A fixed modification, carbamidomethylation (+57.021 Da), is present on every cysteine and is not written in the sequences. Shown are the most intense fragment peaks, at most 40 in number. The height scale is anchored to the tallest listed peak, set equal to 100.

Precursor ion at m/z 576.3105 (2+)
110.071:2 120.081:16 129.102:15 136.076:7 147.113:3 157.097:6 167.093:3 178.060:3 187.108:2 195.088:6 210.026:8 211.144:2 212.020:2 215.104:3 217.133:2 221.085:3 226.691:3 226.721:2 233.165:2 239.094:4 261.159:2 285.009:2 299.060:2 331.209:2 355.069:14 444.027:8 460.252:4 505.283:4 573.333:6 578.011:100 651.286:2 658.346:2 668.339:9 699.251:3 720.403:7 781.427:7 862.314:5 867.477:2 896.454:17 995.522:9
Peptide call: GVVDLYGMAVK (0.99)
Calculated mass: 1150.6056 Da
Precursor mass error: +0.7 ppm
Share of listed intensity explained: 26%
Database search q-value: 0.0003
Protein match: Neuralized-like protein 4 (NEURL4, Q96JN8)
Location: 468-478
Taxon: Homo sapiens
Termini: one end was not made by the enzyme
Labelled peaks: 129.102 = a2, 136.076 = imm. Y, 147.113 = y1, 157.097 = b2, 505.283 = y5, 668.339 = y6, 781.427 = y7, 896.454 = y8, 995.522 = y9

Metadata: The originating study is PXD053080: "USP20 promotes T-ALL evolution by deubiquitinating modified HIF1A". The sample derives from Homo sapiens. Recorded for this sample: material: cell lysate immunoprecipitate; genotype: USP20-Flag overexpression; treatment: anti-Flag (USP20-Flag) pull-down. For digestion, trypsin was used. The experiment used Orbitrap Exploris 480 as its mass spectrometer. Fragment peaks have been charge-reduced to 1+ wherever their charge could be determined.